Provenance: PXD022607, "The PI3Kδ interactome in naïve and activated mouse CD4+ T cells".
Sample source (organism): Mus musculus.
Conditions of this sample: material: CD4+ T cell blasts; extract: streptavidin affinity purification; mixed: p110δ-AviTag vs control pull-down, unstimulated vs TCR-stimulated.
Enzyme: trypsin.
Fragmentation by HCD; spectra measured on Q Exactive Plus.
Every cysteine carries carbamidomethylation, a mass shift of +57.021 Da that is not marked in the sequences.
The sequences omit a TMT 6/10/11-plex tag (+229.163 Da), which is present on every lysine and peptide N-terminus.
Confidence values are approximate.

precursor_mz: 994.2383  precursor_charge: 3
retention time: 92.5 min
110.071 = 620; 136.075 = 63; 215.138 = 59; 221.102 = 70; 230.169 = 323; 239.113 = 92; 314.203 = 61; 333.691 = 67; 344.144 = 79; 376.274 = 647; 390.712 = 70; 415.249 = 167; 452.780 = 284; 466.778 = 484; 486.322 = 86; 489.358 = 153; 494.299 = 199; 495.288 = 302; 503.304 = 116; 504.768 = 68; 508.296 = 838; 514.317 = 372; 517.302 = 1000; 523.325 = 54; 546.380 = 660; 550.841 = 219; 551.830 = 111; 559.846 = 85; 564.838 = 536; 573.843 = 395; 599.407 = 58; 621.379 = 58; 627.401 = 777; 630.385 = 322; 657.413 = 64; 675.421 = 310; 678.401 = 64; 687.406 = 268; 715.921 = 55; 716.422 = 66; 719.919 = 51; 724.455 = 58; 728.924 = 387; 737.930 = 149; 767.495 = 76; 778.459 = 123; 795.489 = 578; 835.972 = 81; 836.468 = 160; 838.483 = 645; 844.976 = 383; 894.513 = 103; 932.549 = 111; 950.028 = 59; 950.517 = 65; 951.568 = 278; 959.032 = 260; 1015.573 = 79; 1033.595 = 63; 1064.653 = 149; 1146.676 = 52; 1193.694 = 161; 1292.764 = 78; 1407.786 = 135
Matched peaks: 110.071 immonium H, 136.075 immonium Y, 215.138 internal TL, 221.102 internal HT-H2O, 230.169 whole tag, 239.113 internal HT, 344.144 internal DVE, 376.274 y1, 415.249 b2, 466.778 b7++, 486.322 a3, 489.358 y2, 508.296 b8-H2O++, 514.317 b3, 517.302 b8++, 546.380 y3, 564.838 b9-H2O++, 573.843 b9++, 599.407 a4, 621.379 b10-H2O++, 627.401 b4, 630.385 b10++, 657.413 y4-H2O, 675.421 y4, 678.401 b11-H2O++, 687.406 b11++, 724.455 b5, 728.924 b12-H2O++, 737.930 b12++, 767.495 a6, 778.459 b6-NH3, 795.489 b6, 835.972 b14-H2O++, 836.468 b14-NH3++, 838.483 y5, 844.976 b14++, 894.513 b15++, 932.549 b7, 950.028 b16-H2O++, 950.517 b16-NH3++, 951.568 y6, 959.032 b16++, 1015.573 b17++, 1033.595 b8, 1064.653 y7, 1146.676 b9, 1193.694 y8, 1292.764 y9, 1407.786 y10
Ranked matches:
#1 GQVLPAHTLLNTVDVELIYEGIK (99%)
Mods: only the fixed ones; Elemental formula: C131[13C]8H228N30[15N]2O39; Error: -4.0 ppm; Bonds covered: 21 of 22; Order not fixed by the main ion series: G1-Q2